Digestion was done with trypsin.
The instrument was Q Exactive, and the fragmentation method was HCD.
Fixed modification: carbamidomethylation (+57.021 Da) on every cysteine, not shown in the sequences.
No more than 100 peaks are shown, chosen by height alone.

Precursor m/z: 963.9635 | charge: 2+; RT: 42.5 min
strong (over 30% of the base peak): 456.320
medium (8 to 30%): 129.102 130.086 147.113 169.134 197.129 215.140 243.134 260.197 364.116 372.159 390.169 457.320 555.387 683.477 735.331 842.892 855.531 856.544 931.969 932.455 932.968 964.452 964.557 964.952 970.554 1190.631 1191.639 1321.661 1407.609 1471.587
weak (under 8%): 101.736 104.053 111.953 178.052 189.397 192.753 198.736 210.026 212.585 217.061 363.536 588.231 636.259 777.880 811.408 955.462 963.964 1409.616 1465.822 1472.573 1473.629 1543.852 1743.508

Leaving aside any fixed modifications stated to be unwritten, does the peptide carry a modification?
Yes (oxidation on M3).

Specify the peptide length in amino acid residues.
The peptide has 17 residues.

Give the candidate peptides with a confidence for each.
ELM(+15.99)SEMGYDGDKVPVIK (very strong, 99%)

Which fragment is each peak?
y4 = 456.320 | y2 = 260.197 | b2 = 243.134 | a2 = 215.140 | int. VP = 197.129 | y8 = 855.531 | y11 = 1190.631 | y4 13C = 457.320 | y1 = 147.113 | y1-H2O = 129.102 | b3-H2O = 372.159 | y11 13C = 1191.639 | y12 = 1321.661 | y9 = 970.554 | b13 = 1471.587 | y1-NH3 = 130.086 | b13-CH4SO = 1407.609 | y5 = 555.387 | b3 = 390.169 | int. VP-CO = 169.134 | y6 = 683.477 | int. M(+15.99)SE = 364.116 | y15 2+ = 842.892 | precursor 2+ = 963.964 | precursor-NH3 2+ = 955.462 | immonium M = 104.053 | b5-H2O = 588.231

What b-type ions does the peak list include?
b2, b3 and b13.

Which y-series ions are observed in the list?
y1, y2, y4, y5, y6, y8, y9, y11, y12 and y15.